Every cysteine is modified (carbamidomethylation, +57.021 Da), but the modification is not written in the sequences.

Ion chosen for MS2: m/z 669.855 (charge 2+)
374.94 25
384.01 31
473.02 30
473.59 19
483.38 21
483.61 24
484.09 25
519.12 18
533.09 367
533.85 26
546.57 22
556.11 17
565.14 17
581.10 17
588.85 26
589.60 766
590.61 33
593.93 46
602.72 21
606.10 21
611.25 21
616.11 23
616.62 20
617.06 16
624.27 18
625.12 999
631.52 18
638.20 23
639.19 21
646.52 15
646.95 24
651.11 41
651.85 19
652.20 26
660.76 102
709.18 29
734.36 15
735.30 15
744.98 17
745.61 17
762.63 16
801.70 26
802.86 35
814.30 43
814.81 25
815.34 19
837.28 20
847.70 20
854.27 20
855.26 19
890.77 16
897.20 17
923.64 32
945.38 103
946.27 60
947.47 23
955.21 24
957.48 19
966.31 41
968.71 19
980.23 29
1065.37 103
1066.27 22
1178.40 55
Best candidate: HFVPEVQEVIAA (0.95)
Modified residues: none
Chemical formula: C62H95N15O18
Monoisotopic mass: 1337.6980 Da
Share of listed intensity explained: 66%
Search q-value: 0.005
Neutral mass: 1337.695 Da
Order not fixed by the main ion series: H1-V3, P4-V6
Peak labels:
374.94 25 ?
384.01 31 b3
473.02 30 ?
473.59 19 ?
483.38 21 ?
483.61 24 ?
484.09 25 y5-H2O
519.12 18 ?
533.09 367 b9++
533.85 26 ?
546.57 22 ?
556.11 17 ?
565.14 17 ?
581.10 17 ?
588.85 26 ?
589.60 766 b10++
590.61 33 ?
593.93 46 ?
602.72 21 ?
606.10 21 ?
611.25 21 ?
616.11 23 ?
616.62 20 ?
617.06 16 ?
624.27 18 ?
625.12 999 b11++
631.52 18 ?
638.20 23 ?
639.19 21 ?
646.52 15 ?
646.95 24 ?
651.11 41 ?
651.85 19 ?
652.20 26 ?
660.76 102 prec-H2O++
709.18 29 b6
734.36 15 ?
735.30 15 ?
744.98 17 ?
745.61 17 ?
762.63 16 ?
801.70 26 ?
802.86 35 ?
814.30 43 ?
814.81 25 ?
815.34 19 ?
837.28 20 b7
847.70 20 ?
854.27 20 ?
855.26 19 ?
890.77 16 ?
897.20 17 ?
923.64 32 ?
945.38 103 ?
946.27 60 ?
947.47 23 ?
955.21 24 ?
957.48 19 ?
966.31 41 b8
968.71 19 ?
980.23 29 ?
1065.37 103 b9
1066.27 22 b9 iso1
1178.40 55 b10

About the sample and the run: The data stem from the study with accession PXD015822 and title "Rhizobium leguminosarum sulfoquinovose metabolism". The sample under study is from Rhizobium cf. leguminosarum. Recorded for this sample: material: whole cell lysate; treatment: sulfoquinovose. Protein digestion was performed with trypsin. Precursors were fragmented using CID; instrument: LTQ Orbitrap Elite. Fragments were measured at unit resolution, so match them within 0.5 m/z.